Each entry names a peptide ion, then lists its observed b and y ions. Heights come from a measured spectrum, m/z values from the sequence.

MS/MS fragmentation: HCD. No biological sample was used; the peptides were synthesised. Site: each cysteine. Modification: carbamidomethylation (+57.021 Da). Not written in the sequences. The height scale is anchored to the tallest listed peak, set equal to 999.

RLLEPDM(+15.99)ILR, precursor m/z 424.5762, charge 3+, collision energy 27
175.119 140 y1
192.142 10 b3^2
270.192 140 b2
274.665 30 y4^2
288.203 300 y2
380.705 490 y6^2
383.277 529 b3
401.287 360 y3
436.221 10 b7^2
512.319 999 b4
548.323 240 y4
663.349 180 y5
724.399 190 b6
760.402 140 y6
871.434 50 b7

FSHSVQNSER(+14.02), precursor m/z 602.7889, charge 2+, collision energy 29
189.135 60 y1
235.108 30 b2
372.167 150 b3
405.209 10 y3
459.199 90 b4
485.739 999 y8^2
519.252 90 y4
529.255 240 y9^2
558.267 50 b5
647.311 250 y5
686.326 20 b6
746.379 280 y6
833.411 659 y7
970.470 80 y8
1016.443 30 b9

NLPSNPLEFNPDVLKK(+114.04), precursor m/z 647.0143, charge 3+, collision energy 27
228.134 190 b2
325.187 20 b3
389.251 50 y2
407.245 140 y6^2
464.267 20 y7^2
502.335 60 y3
526.262 20 b5
601.403 50 y4
707.390 120 y11^2
716.430 20 y5
764.412 50 y12^2
807.928 20 y13^2
813.483 320 y6
856.454 999 y14^2
865.441 30 b8
927.526 90 y7
1012.510 10 b9
1074.594 100 y8
1203.637 60 y9
1316.721 10 y10
1413.774 70 y11

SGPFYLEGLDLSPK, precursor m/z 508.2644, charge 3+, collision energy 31
145.061 318 b2
147.113 340 y1
242.114 431 b3
244.166 795 y2
331.198 159 y3
389.182 636 b4
444.282 182 y4
552.245 999 b5
559.309 795 y5
665.329 500 b6
729.414 500 y7
851.393 159 b8
858.457 363 y8

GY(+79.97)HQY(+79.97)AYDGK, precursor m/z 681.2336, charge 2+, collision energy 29
147.113 200 y1
204.134 999 y2
319.161 330 y3
438.117 250 b3
482.225 170 y4
531.208 849 y8^2
553.262 150 y5
566.176 240 b4
652.723 50 y9^2
796.291 250 y6
809.206 290 b5
880.243 270 b6
924.350 150 y7
1043.306 290 b7
1158.333 799 b8
1215.354 180 b9

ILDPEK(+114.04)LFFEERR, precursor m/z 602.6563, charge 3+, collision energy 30
175.119 30 y1
227.175 80 b2
331.220 20 y2
342.202 50 b3
460.263 10 y3
498.767 10 y7^2
619.836 40 y8^2
684.357 30 y9^2
732.883 999 y10^2
790.397 589 y11^2
846.939 240 y12^2

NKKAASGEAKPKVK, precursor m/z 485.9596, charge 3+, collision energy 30
147.113 122 y1
243.145 135 b2
246.181 67 y2
300.216 40 y5^2
335.734 162 y6^2
429.227 40 b9^2
442.277 95 b4
471.329 526 y4
493.275 108 b10^2
507.801 149 y10^2
543.319 391 y11^2
599.424 54 y5
605.849 54 b12^2
607.367 999 y12^2
655.383 108 b13^2
670.461 95 y6
671.414 108 y13^2
786.410 81 b8
856.525 54 y8
857.448 108 b9
943.557 67 y9

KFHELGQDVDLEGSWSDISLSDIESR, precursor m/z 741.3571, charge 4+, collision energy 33
175.119 230 y1
262.151 290 y2
391.194 160 y3
413.230 80 b3
478.235 100 b8^2
504.278 410 y4
527.769 60 b9^2
542.272 70 b4
585.283 260 b10^2
619.305 320 y5
641.825 160 b11^2
655.356 100 b5
706.337 999 y6
712.378 60 b6
715.336 40 b19^3
734.857 130 b13^2
747.857 30 y13^2
778.373 200 b14^2
819.421 360 y7
840.436 100 b7
871.413 50 b15^2
897.431 40 y16^2
906.453 799 y8
955.463 150 b8
972.442 120 b17^2
1019.537 120 y9
1054.532 130 b9
1134.564 90 y10
1169.559 150 b10
1221.596 90 y11
1411.685 60 b12

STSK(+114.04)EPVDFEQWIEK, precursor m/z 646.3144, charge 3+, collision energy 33
147.113 310 y1
189.087 380 b2
276.155 340 y2
389.239 240 y3
490.248 70 y7^2
518.257 70 b4
575.319 420 y4
645.822 260 y10^2
647.299 370 b5
703.377 360 y5
744.352 70 b6
832.420 519 y6
958.448 100 b8
979.488 519 y7
1094.515 999 y8
1193.584 140 y9
1290.636 430 y10
1362.617 70 b11
1419.679 100 y11

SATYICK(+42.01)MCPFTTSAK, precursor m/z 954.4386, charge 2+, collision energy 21
218.150 30 y2
260.124 90 b3
305.182 140 y3
406.230 180 y4
423.187 210 b4
507.277 100 y5
536.271 280 b5
686.807 300 y11^2
696.302 110 b6
743.349 240 y12^2
751.398 569 y7
824.880 410 y13^2
866.408 190 b7
875.404 360 y14^2
911.429 749 y8
997.448 230 b8
1042.470 639 y9
1157.479 220 b9
1212.575 330 y10
1372.606 999 y11
1485.690 260 y12
1502.648 50 b12

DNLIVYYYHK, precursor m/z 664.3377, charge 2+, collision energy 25
147.113 60 y1
230.077 589 b2
284.172 60 y2
343.161 769 b3
447.235 40 y3
456.245 270 b4
493.261 50 y7^2
549.803 70 y8^2
555.314 110 b5
610.298 140 y4
773.362 490 y5
872.430 999 y6
985.514 529 y7
1098.598 110 y8
1181.563 60 b9

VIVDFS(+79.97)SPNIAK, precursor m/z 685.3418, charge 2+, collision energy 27
147.113 170 y1
213.160 999 b2
218.150 170 y2
312.228 80 b3
331.234 30 y3
427.255 80 b4
472.218 90 y8^2
542.330 160 y5
574.324 30 b5
579.266 240 y10^2
629.362 230 y6
796.360 180 y7
943.428 140 y8
1058.455 480 y9
1157.524 649 y10

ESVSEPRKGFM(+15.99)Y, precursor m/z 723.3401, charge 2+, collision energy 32
182.081 40 y1
217.082 340 b2
316.150 70 b3
329.117 90 y2
403.182 50 b4
457.731 120 y7^2
559.285 30 b10^2
565.769 200 y9^2
615.303 170 y10^2
632.803 110 b11^2
658.819 190 y11^2
661.301 40 y5
785.379 60 b7
817.403 40 y6
913.474 70 b8
914.455 999 y7
970.495 60 b9
1043.498 160 y8
1117.564 110 b10
1130.530 679 y9
1229.598 120 y10
1316.630 30 y11

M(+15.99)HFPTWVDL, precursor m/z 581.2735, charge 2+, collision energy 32
132.102 320 y1
247.129 769 y2
285.102 559 b2
408.679 30 b6^2
432.170 999 b3
630.270 430 b5
816.350 509 b6
915.418 190 b7
1030.445 130 b8